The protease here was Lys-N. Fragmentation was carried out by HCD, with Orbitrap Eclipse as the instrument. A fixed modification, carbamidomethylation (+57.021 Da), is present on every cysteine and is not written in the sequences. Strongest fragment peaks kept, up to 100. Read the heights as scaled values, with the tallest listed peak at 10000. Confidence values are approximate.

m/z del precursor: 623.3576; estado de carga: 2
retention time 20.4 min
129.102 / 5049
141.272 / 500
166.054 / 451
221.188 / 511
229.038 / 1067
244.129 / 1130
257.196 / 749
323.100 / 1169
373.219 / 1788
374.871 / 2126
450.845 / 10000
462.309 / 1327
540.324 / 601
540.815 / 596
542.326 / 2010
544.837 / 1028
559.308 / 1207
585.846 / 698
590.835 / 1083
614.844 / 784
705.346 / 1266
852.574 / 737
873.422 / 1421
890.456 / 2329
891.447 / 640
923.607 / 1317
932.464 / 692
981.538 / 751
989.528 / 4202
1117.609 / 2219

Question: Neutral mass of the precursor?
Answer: Multiplying (m/z − 1.00728) by 2 gives a neutral mass of 1244.701 Da.

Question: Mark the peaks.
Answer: y3+ 323.100; y10+ 1117.609; y10++ 559.308; b2+ 257.196; b7+ 852.574; b8+ 923.607; b8++ 462.309; b9++ 542.326; y8-NH3+ 873.422; parent-NH3++ 614.844

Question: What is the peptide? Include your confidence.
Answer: KKVIRNIACSG (near certain)

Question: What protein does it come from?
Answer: Glycogen phosphorylase, brain form (PYGB, P11216), residues 800 to 810.

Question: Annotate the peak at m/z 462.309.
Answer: m/z 462.309 represents b8++, namely the first 8 residues (KKVIRNIA), charge 2+.